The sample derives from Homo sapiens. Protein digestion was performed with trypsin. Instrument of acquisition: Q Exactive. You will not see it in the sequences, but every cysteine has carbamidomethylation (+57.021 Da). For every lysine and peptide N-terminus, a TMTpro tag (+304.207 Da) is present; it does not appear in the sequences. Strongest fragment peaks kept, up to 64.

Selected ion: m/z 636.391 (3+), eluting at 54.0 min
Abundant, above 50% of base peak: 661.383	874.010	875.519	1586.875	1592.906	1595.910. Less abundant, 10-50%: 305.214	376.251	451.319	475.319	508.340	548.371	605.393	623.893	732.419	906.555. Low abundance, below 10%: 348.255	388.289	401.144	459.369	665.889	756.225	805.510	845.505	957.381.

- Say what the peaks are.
  y(1) = 451.319; y(2) = 548.371; y(3) = 605.393; y(5) = 805.510; y(6) = 906.555; y(9)++ = 623.893; b(1) = 376.251; b(2) = 475.319; b(4) = 661.383; b(5) = 732.419; b(6) = 845.505; a(1) = 348.255; tag ion = 305.214

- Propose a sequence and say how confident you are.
  AVADAIRTSLGPK - very strong, 99%

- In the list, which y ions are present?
  y1, y2, y3, y5, y6 and y9.

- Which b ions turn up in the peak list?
  b1, b2, b4, b5 and b6.

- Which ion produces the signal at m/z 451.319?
  m/z 451.319: y(1), the last residue (K), charge 1+.